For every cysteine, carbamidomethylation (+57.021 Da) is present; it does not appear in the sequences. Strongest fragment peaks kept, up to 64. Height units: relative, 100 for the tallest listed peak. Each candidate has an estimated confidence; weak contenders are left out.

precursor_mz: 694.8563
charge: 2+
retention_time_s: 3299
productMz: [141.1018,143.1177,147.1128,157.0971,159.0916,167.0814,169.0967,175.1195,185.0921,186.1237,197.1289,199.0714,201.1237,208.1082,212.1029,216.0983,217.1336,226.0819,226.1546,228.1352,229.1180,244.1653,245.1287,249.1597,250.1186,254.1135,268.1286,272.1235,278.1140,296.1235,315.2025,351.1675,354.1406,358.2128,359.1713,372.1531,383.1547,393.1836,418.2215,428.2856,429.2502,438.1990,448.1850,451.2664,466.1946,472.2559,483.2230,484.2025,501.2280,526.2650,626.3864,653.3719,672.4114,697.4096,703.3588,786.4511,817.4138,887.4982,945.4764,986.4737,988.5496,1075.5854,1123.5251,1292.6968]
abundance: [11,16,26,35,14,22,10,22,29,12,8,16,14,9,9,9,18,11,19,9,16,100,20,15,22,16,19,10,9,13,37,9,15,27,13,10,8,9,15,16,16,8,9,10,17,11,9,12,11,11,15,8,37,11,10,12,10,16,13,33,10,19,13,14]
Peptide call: [Acetyl]-SSPSTTNPFLAPK
Match probability: 99%
Other candidates: none
Precursor error: -0.2 ppm
Bond coverage: 9 of 12
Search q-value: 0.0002
From protein: Noranthrone monooxygenase (MMYC01_205013, A0A175W1N0)
Protein positions: 2-14
Measured neutral mass: 1387.698 Da
Order not shown by the fragments: S1-P3, P8-F9
Assignments: 147.1128 -> y1 | 244.1653 -> y2 | 315.2025 -> y3 | 428.2856 -> y4 | 672.4114 -> y6 | 786.4511 -> y7 | 887.4982 -> y8 | 988.5496 -> y9 | 1075.5854 -> y10 | 226.1546 -> y2-H2O | 199.0714 -> b2-H2O | 296.1235 -> b3-H2O | 383.1547 -> b4-H2O | 484.2025 -> b5-H2O | 254.1135 -> SPS-H2O internal | 272.1235 -> SPS internal | 358.2128 -> PFL internal | 359.1713 -> NPF internal | 429.2502 -> PFLA internal | 472.2559 -> NPFL internal | 501.2280 -> PSTTN internal

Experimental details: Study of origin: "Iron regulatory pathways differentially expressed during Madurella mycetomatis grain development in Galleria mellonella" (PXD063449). organism=Madurella mycetomatis. Experimental condition: strain: MM55; material: mycelia; treatment: iron limitation; time: 7 days; medium: iron-deplete yeast nitrogen base with glucose and glutamine, pH 6.5; extract: SDS lysate, FASP tryptic digest. Enzymatic digestion was performed using trypsin. MS/MS on Q Exactive, fragmentation by HCD.